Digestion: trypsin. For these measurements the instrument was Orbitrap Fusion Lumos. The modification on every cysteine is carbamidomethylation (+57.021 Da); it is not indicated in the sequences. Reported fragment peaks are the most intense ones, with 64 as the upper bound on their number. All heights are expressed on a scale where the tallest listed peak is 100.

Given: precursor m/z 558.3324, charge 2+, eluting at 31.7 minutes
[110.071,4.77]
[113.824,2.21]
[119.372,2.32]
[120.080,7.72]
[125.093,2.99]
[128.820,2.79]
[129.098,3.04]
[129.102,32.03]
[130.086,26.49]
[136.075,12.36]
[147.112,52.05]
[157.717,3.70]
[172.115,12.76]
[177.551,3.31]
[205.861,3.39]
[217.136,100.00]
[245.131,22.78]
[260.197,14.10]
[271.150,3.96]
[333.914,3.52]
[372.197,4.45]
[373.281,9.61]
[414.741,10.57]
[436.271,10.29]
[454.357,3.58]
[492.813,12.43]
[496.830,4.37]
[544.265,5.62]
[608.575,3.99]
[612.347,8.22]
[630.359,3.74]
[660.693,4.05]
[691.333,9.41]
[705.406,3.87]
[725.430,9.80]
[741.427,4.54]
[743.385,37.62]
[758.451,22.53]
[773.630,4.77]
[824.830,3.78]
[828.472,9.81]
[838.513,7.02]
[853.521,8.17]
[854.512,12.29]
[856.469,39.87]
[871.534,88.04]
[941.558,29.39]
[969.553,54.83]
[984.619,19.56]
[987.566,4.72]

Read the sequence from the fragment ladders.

The uncharged mass of the precursor at m/z 558.3324 (2+) is 1114.650 Da.

y series, read from the C-terminus, beginning at water plus a proton (19.018):
y1 147.112: +128.094 = K
y2 260.197: +113.085 = L/I
y3 373.281: +113.084 = L/I
y? 758.451: +385.170 = residues left unassigned
y? 871.534: +113.083 = L/I
y? 984.619: +113.085 = L/I
Interval from the last y ion to the full peptide (MH+): 131.04 = M

The b-ion series, read from the N-terminus, with a start of 1.007 (one proton):
b2 245.131: +244.124 = tentatively F + P, or L/I + M, order unknown
b? 743.385: +498.254 = residues left unassigned
b? 856.469: +113.084 = L/I
b? 969.553: +113.084 = L/I
What remains between the final b ion and the whole peptide (MH+, less water)? 128.09 = K

These steps get as far as MLL[gap 385.170]LLK, leaving the gaps open. Leu and Ile weigh the same, so both are written L.

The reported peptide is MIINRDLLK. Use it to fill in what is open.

385.170 Da is NRD, whose residues add up to 385.171.
Calculated mass 1114.653 Da; observed 1114.650 Da.

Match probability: 0.99
Fragment matches:
147.112  y1
260.197  y2
373.281  y3
758.451  y6
871.534  y7
436.271  y7 2+
984.619  y8
492.813  y8 2+
245.131  b2
743.385  b6
372.197  b6 2+
856.469  b7
969.553  b8
129.102  y1-H2O
130.086  y1-NH3
741.427  y6-NH3
853.521  y7-H2O
854.512  y7-NH3
217.136  a2
828.472  a7
941.558  a8
271.150  int. NR